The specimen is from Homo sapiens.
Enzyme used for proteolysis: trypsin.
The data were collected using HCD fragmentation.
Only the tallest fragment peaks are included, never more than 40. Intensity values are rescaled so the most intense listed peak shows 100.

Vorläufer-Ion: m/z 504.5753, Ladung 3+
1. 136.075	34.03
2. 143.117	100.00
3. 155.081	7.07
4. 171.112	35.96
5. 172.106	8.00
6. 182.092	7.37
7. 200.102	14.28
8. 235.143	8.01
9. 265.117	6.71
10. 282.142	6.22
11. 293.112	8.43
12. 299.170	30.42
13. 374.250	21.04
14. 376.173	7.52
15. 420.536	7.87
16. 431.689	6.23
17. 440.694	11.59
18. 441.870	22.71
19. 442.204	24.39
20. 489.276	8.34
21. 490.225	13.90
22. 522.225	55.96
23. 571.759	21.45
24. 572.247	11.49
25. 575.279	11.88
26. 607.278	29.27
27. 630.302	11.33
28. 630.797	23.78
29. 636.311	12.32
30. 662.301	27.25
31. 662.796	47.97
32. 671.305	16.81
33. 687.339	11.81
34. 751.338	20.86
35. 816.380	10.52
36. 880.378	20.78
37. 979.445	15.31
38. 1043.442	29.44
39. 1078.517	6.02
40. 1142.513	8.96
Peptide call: AVQAVYEDM(ox)DARK, very high
Modified residues: oxidation on M9
Formula: C63H102N18O23S
Theoretical neutral mass: 1510.7086 Da
Share of listed intensity explained: 84%
Protein match: ATP-dependent RNA helicase homolog DQX1 (DQX1, Q8TE96)
Location: 307-319
Protein's organism: Homo sapiens
Order not fixed by the main ion series: A1-V2, A11-K13
Marked peaks: Imm-Y at 136.075 | a2 at 143.117 | b2 at 171.112 | int. QA-CO at 172.106 | int. QA at 200.102 | int. YE-CO at 265.117 | b3-NH3 at 282.142 | int. YE at 293.112 | b3 at 299.170 | y3 at 374.250 | y6^2 at 376.173 | y7-H2O^2 at 431.689 | y7^2 at 440.694 | y4 at 489.276 | y8-CH4SO^2 at 490.225 | y8^2 at 522.225 | y9^2 at 571.759 | y10-CH4SO^2 at 575.279 | y10^2 at 607.278 | y5 at 636.311 | y11-H2O^2 at 662.301 | y11-NH3^2 at 662.796 | y11^2 at 671.305 | y6-CH4SO at 687.339 | y6 at 751.338 | y7-CH4SO at 816.380 | y7 at 880.378 | y8-CH4SO at 979.445 | y8 at 1043.442 | y9-CH4SO at 1078.517 | y9 at 1142.513